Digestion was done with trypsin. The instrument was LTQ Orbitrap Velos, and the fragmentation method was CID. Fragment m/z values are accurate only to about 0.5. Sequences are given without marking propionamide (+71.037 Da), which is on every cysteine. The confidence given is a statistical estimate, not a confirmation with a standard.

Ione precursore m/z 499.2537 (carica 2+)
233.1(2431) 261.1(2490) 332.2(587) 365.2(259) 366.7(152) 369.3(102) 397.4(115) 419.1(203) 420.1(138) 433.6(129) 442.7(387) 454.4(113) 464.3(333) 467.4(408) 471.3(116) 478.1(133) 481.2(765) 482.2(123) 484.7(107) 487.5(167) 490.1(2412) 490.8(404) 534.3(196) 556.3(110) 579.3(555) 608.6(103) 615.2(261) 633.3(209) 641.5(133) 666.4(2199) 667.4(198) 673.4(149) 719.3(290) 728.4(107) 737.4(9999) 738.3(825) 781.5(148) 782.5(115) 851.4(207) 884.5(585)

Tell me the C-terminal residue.
K = lysine.

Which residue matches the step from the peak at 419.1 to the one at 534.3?
The spacing of 115.2 matches aspartate (D), whose residue mass is 115.0.

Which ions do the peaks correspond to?
y3 365.2
y4 464.3
y5 579.3
y6 666.4
y7 737.4
y8 884.5
y8++ 442.7
b2 261.1
b3 332.2
b4 419.1
b5 534.3
b6 633.3
b8 851.4
y7-H2O 719.3
b6-H2O 615.2
a2 or y4++ 233.1
parent-H2O++ 490.1
y6 isotope 667.4
y7 isotope 738.3

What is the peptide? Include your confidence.
LFASDVAM[+15.9949]K
ID confidence: 99%

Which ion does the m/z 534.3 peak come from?
You are looking at b5 at m/z 534.3, which corresponds to the first 5 residues (LFASD), charge 1+.

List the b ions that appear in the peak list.
b2, b3, b4, b5, b6 and b8.